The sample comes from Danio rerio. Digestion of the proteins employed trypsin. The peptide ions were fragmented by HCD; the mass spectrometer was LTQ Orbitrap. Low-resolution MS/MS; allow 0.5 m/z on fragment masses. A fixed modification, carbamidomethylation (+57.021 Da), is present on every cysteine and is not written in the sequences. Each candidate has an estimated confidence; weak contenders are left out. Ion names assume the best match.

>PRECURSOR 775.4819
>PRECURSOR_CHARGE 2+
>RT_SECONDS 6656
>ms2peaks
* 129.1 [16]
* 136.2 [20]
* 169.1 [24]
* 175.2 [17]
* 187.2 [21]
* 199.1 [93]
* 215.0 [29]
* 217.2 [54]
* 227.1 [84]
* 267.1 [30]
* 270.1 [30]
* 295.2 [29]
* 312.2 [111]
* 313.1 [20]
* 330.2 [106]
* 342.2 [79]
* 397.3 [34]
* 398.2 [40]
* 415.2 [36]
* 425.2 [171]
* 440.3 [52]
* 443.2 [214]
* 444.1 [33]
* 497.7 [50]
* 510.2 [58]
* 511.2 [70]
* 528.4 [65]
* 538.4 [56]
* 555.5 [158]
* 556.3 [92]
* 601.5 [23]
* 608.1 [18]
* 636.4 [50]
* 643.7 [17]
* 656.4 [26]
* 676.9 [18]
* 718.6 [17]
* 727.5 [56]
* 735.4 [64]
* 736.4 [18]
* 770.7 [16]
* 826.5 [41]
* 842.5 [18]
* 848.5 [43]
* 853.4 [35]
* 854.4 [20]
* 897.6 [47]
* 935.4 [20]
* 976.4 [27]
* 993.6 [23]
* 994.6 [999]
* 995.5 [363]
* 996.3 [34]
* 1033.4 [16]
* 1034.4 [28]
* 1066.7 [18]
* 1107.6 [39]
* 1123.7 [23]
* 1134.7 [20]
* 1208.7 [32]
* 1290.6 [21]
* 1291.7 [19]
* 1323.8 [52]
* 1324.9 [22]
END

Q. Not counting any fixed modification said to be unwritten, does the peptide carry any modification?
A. No, none to report.

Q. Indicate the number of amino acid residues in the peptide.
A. A total of 15 residues.

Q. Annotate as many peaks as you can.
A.
994.6 y10+
443.2 b4+
425.2 b4-H2O+
555.5 y5+
199.1 a2+
556.3 b5+
227.1 b2+
528.4 a5+
727.5 y7+
1323.8 y13+
636.4 b6-NH3+
897.6 y9+
826.5 y8+
1107.6 y11+
415.2 a4+
444.1 b4+ M+1
1208.7 y12+
656.4 y6+
1324.9 y13+ M+1
129.1 y1-H2O+

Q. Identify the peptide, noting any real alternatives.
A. {"LLDTLPAVATPVVLK": "99%"}

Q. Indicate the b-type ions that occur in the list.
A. b2, b4 and b5.

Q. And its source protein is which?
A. Vitellogenin 2 (vtg2, Q1MTC4), residues 365 to 379.

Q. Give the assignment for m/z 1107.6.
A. m/z 1107.6 is labelled y11+, which refers to the last 11 residues (LPAVATPVVLK), charge 1+.